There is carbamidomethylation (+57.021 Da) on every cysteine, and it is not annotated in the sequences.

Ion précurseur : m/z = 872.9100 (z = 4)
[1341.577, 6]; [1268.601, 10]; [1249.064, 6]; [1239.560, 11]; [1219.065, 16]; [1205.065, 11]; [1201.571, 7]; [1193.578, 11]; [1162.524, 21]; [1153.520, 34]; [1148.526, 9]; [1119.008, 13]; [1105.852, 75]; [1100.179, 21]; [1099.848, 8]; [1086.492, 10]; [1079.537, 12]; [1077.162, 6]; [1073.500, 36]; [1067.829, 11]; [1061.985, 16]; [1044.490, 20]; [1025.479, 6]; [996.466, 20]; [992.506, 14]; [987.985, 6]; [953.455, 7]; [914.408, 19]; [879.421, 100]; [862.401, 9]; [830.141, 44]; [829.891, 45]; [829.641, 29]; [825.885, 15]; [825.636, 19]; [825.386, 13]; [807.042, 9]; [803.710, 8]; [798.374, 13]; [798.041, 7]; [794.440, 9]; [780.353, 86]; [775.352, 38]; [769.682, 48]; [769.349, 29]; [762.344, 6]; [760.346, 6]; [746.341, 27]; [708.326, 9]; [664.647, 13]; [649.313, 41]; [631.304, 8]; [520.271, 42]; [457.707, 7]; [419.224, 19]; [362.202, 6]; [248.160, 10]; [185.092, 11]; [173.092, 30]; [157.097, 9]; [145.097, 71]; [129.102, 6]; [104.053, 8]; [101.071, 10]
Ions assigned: y8 = 879.421; y7 = 780.353; y31+++ = 1105.852; a2 = 145.097; y31++++ isotope = 829.891; y31++++ 2nd isotope = 830.141; y5 = 520.271; y6 = 649.313; y30+++ = 1073.500; b2 = 173.092; y31++++ = 829.641; b19++ = 996.466; y29+++ = 1044.490; y4 = 419.224; y9 = 992.506; b19+++ = 664.647; y10 = 1079.537; b24-H2O++ = 1239.560; internal-PS = 185.092; y11 = 1193.578; y2 = 248.160; immonium Q = 101.071; b10 = 1086.492; y8-NH3 = 862.401; internal-PS-CO = 157.097; b23+++ = 803.710; y6-H2O = 631.304; immonium M = 104.053; y26+++ = 953.455; y23++ = 1201.571; y28+++ = 1025.479; y18++ = 987.985; y7-H2O = 762.344; y1-H2O = 129.102; y3 = 362.202
Plausible peptides:
  TAPSGSEYRHPGASDRPQPTAMNSIVMETGNTK at M+1 (prob. 0.85)
Mods: none; Calculated mass: 3486.6256 Da; Share of listed intensity explained: 65%; Protein: Pleiotropic regulator 1 (PLRG1, O43660); Organism: Homo sapiens; Measured neutral mass: 3487.611 Da (M+1 peak)

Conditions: The sample analysed here came from Homo sapiens. HEK293 cells lysed in guanidine hydrochloride or RIPA buffer, digested, methyl-arginine peptides immunoenriched (including monomethyl-arginine), fractionated into 14 fractions; SILAC for knockdown/inhibitor experiments; nano-UPLC on Q Exactive. Recorded for this sample: strain: HEK293; material: cells; extract: total proteome; method: SILAC labelling; fraction: 04. The digestion used trypsin. Frag. method: HCD.